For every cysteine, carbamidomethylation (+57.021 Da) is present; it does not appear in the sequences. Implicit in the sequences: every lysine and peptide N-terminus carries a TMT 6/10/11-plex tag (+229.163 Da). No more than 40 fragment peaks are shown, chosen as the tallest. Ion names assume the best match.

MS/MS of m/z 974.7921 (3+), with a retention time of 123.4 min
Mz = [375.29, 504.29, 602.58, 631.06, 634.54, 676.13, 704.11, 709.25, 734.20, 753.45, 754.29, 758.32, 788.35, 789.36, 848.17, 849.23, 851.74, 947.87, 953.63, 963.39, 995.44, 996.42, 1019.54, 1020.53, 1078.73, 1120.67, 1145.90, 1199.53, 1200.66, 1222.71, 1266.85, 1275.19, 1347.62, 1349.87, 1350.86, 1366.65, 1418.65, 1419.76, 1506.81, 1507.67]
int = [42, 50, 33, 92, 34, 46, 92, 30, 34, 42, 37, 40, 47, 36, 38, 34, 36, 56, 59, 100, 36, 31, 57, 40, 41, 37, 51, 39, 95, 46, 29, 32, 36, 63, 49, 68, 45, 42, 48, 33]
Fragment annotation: 375.29 is y3, 504.29 is y4, 995.44 is y8, 1199.53 is y10, 709.25 is y12 2+, 851.74 is y16 2+, 758.32 is b4, 1019.54 is b6, 1120.67 is b7, 753.45 is b12 2+, 1145.90 is b19 2+, 1020.53 is b6 13C
Matches:
#1 WEVNNFTTGAGVAM(+15.99)GM(+15.99)FNTEESIR: near certain, 99%
Mods: oxidation on M14 and oxidation on M16
Formula: C123[13C]4H193N32[15N]O42S2
Calculated monoisotopic mass: 2921.3527 Da
Mass error: +0.6 ppm
From protein: Isocitrate dehydrogenase [NADP] (PAPYR_1538, A0ABQ8USP9)
Location: 168-191
Species: Paratrimastix pyriformis
Measured neutral mass: 2921.354 Da
Order not shown by the fragments: W1-N4, N5-F6, G9-V12, A13-M14, G15-M16, F17-T19, S22-R24

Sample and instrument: Source species: Paratrimastix pyriformis. Conditions of this sample: material: cells; tmt channels: differential centrifugation subcellular fractions (LOPIT). Protease: trypsin. Recorded with CID fragmentation (instrument: Orbitrap Fusion). Fragments were measured at unit resolution, so match them within 0.5 m/z.